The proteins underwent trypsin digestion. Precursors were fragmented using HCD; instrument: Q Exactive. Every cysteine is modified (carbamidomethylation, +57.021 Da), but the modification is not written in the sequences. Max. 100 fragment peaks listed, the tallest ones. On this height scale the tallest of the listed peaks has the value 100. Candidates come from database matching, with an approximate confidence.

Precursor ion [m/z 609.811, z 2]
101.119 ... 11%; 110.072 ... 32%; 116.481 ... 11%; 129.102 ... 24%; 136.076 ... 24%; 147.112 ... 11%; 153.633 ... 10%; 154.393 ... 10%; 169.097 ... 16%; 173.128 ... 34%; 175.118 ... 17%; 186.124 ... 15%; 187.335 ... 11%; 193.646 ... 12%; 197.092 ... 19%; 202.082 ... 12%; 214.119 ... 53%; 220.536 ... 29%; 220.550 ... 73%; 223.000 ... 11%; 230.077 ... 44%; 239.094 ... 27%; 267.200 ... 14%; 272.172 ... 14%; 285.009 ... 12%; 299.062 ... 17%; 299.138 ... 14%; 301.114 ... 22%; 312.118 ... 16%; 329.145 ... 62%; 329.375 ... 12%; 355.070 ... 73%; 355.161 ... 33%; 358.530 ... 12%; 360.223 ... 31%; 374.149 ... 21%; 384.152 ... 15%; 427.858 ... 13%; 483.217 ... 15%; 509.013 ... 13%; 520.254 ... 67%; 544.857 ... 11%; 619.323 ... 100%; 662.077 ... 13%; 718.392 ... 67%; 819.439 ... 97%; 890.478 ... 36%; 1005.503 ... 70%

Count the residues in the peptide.
A total of 12 residues.

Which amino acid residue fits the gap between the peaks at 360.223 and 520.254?
Peak-to-peak difference 160.031; matches cysteine (C) with carbamidomethylation, residue mass 160.031.

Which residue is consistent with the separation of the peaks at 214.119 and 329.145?
Peak-to-peak difference 115.026; matches aspartate (D), residue mass 115.027.

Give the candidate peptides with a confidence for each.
{"VNDATVVCGGVK": 0.99}

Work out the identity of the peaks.
y1-H2O = 129.102 | y1 = 147.112 | a2 = 186.124 | b2-NH3 = 197.092 | internal ND-CO = 202.082 | b2 = 214.119 | internal ND = 230.077 | internal NDA = 301.114 | b3-NH3 = 312.118 | b3 = 329.145 | y4 = 360.223 | internal VCGG = 374.149 | b5-H2O = 483.217 | y5 = 520.254 | y6 = 619.323 | y7 = 718.392 | y8 = 819.439 | y9 = 890.478 | y10 = 1005.503

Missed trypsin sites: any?
None were missed.

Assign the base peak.
m/z 619.323, ion y6, the last 6 residues (VCGGVK), charge 1+.

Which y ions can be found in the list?
y1, y4, y5, y6, y7, y8, y9 and y10.

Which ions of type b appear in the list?
b2 and b3.